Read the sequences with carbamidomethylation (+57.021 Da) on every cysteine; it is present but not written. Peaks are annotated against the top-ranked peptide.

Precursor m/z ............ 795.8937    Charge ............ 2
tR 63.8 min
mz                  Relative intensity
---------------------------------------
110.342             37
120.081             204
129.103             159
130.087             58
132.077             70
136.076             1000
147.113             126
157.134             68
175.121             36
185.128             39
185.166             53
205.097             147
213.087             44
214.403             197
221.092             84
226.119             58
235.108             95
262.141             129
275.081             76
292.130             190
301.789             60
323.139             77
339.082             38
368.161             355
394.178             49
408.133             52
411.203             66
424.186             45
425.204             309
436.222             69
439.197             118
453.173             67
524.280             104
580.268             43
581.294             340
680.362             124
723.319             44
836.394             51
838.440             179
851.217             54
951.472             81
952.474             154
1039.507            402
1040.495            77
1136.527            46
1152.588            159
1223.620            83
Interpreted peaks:
ion	m/z
y1 +K	147.113
y2 +D	262.141
y3 +Y	425.204
y5 +GV	581.294
y6 +V	680.362
y9 +NGT	952.474
y10 +S	1039.507
y11 +L	1152.588
y12 +A	1223.620
b2 +FG	205.097
b3 +Y	368.161
b4 +A	439.197
y1-H2O	129.103
y1-NH3	130.087
y8-NH3++	411.203
AL-CO internal	157.134
AL internal	185.128
GY internal	221.092
YA internal	235.108
GYA internal	292.130
immonium F	120.081
immonium Y	136.076
Call: FGYALSNGTVGVYDK
Probability: 0.99
Modified residues: none
Formula: C73H107N17O23
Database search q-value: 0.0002
Order not shown by the fragments: F1-G2, N7-T9, G11-V12

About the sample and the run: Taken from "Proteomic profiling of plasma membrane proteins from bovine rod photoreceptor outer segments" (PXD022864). Organisms in this study: Bos taurus and Mus musculus. Protein digestion was performed with trypsin. These are HCD spectra acquired on Q Exactive HF.